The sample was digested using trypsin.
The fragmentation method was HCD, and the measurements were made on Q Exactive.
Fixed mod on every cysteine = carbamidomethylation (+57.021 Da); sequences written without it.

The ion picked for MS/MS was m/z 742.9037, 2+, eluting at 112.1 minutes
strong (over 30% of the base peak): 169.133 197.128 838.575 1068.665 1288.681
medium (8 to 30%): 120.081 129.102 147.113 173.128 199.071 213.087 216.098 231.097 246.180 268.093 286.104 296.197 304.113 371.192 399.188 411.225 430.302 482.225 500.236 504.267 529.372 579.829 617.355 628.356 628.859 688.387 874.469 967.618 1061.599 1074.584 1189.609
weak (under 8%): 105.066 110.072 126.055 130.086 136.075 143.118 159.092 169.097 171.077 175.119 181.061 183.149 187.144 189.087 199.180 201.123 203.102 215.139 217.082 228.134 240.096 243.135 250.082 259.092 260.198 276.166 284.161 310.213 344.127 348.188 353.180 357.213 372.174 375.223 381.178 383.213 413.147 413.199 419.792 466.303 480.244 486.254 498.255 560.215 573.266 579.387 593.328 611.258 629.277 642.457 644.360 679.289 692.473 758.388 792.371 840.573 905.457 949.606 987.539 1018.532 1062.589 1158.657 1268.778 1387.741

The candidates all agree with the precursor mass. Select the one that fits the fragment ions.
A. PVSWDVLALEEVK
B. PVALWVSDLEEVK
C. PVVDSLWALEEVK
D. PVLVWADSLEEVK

C, that is, PVVDSLWALEEVK. Series b and y, matched ions: 10 for A, 8 for B, 16 for C and 9 for D.

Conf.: almost certain
Labelled peaks:
mz,ion
129.102,y1-H2O
130.086,y1-NH3
147.113,y1
159.092,imm(W)
169.133,a2
197.128,b2
246.180,y2
296.197,b3
357.213,y3-H2O
372.174,internal LEE
375.223,y3
411.225,b4
480.244,b5-H2O
486.254,y4-H2O
498.255,b5
504.267,y4
593.328,b6-H2O
617.355,y5
688.387,y6
874.469,y7
987.539,y8
1074.584,y9
1189.609,y10
1288.681,y11
1387.741,y12